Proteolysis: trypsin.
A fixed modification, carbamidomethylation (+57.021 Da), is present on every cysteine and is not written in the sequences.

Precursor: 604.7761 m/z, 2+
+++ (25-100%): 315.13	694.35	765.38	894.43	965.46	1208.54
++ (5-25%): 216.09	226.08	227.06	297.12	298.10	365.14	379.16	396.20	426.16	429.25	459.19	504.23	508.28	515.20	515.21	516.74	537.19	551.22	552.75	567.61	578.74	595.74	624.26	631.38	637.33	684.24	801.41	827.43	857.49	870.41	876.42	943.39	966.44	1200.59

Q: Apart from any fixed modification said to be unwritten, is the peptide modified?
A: Modifications to report: none.

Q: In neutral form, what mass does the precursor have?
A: Mass (neutral) 1207.538 Da, computed as (m/z − 1.00728) × 2.

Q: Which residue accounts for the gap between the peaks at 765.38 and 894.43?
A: Difference 129.05, in line with glutamate (E) (residue mass 129.04).

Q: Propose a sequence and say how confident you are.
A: NEAEAGEIYGR
Assignment confidence: near certain

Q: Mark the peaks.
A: 508.28 is y4+; 637.33 is y5+; 694.35 is y6+; 765.38 is y7+; 894.43 is y8+; 965.46 is y9+; 315.13 is b3+; 515.21 is b5+; 876.42 is y8-H2O+; 297.12 is b3-H2O+; 298.10 is b3-NH3+; 426.16 is b4-H2O+; 684.24 is b7-NH3+; 1208.54 is precursor+